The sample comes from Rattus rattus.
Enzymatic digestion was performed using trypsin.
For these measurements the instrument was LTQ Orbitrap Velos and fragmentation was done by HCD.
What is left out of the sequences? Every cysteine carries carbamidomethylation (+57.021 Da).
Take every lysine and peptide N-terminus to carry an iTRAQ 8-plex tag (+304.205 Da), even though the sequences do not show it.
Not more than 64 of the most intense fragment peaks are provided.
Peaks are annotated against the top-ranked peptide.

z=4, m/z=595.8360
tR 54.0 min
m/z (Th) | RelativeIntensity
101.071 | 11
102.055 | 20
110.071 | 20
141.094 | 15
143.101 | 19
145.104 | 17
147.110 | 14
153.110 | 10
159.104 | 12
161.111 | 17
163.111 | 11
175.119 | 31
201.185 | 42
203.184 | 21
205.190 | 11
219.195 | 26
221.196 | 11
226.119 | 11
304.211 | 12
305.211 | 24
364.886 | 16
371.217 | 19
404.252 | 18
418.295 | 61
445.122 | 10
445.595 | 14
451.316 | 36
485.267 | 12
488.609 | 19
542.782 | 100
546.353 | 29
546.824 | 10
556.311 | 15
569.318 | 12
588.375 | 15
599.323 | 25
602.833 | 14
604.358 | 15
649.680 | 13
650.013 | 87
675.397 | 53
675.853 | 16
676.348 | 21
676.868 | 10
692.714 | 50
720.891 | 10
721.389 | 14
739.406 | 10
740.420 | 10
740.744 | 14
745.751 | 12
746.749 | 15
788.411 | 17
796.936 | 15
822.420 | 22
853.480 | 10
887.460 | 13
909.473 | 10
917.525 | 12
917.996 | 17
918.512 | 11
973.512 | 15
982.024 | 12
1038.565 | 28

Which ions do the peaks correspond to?
451.316 y1; 304.211 y2++; 404.252 y4++; 546.824 y6++; 364.886 y6+++; 445.595 y8+++; 488.609 y9+++; 796.936 y10++; 853.480 y11++; 569.318 y11+++; 917.996 y12++; 982.024 y13++; 418.295 b1; 546.353 b2; 675.397 b3; 917.525 b5; 887.460 b12++; 602.833 y7-NH3++; 788.411 y10-NH3++; 909.473 y12-NH3++; 973.512 y13-NH3++; 485.267 int(IEEL); 101.071 imm(Q); 102.055 imm(E); 305.211 intact tag; 918.512 y12++ isotope

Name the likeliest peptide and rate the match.
1. LQEIEELEREAERK, firm, 99%

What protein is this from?
non-specific serine/threonine protein kinase (Srpk2, A0A8I6GM61, Rattus norvegicus), residues 451 to 464.

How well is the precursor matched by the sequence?
m/z (calc) = 595.8378; error = -2.9 ppm.

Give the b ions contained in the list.
b1, b2, b3, b5 and b12.

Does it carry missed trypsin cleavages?
Yes; the enzyme missed 2, after R9 and R13.